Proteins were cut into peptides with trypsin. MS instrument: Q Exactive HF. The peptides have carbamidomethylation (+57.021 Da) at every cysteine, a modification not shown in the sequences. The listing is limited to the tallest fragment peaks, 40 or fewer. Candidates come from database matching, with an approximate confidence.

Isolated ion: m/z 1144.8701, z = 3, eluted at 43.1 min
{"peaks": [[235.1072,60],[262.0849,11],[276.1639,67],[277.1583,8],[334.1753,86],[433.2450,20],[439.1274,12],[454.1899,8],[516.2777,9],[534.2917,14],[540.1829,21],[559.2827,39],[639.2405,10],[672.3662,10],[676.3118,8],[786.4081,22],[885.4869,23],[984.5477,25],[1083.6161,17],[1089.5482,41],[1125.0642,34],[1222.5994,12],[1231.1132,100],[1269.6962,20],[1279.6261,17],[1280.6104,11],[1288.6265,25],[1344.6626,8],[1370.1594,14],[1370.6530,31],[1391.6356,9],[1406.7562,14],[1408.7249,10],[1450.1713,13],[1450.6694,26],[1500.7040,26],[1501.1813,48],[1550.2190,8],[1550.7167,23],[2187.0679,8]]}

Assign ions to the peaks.
m/z 276.16: y2+ +TR
m/z 559.28: y5+ +PAD
m/z 672.37: y6+ +L
m/z 786.41: y7+ +N
m/z 885.49: y8+ +V
m/z 984.55: y9+ +V
m/z 1083.62: y10+ +V
m/z 1269.70: y11+ +W
m/z 1406.76: y12+ +H
m/z 1089.55: y19++
m/z 1125.06: y20++ +A
m/z 1231.11: y22++ +PD
m/z 1288.63: y23++ +D
m/z 1370.16: y24++ +Y
m/z 1450.17: y25++ +C
m/z 1500.70: y26++ +T
m/z 1550.22: y27++ +V
m/z 235.11: b2+ +SF
m/z 334.18: b3+ +V
m/z 433.25: b4+ +V
m/z 534.29: b5+ +T
m/z 1222.60: y22-NH3++
m/z 1279.63: y23-H2O++
m/z 516.28: b5-H2O+
m/z 676.31: b6-H2O+
m/z 262.08: int. TC
m/z 439.13: int. CYD
m/z 1370.65: y24++ isotope
m/z 1450.67: y25++ isotope
m/z 1550.72: y27++ isotope

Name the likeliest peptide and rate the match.
SFVVTCYDPDAPTGSGWWHWVVVNLPADTR
Assignment confidence: very strong
Alternatives: none close

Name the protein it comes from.
UPF0098 protein YbhB (ybhB, P12994), residues 45 to 74.

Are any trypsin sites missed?
No.

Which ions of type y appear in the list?
y2, y5, y6, y7, y8, y9, y10, y11, y12, y19, y20, y22, y23, y24, y25, y26 and y27.

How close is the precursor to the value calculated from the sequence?
Calculated m/z 1144.8751 implies an error of -4.3 ppm.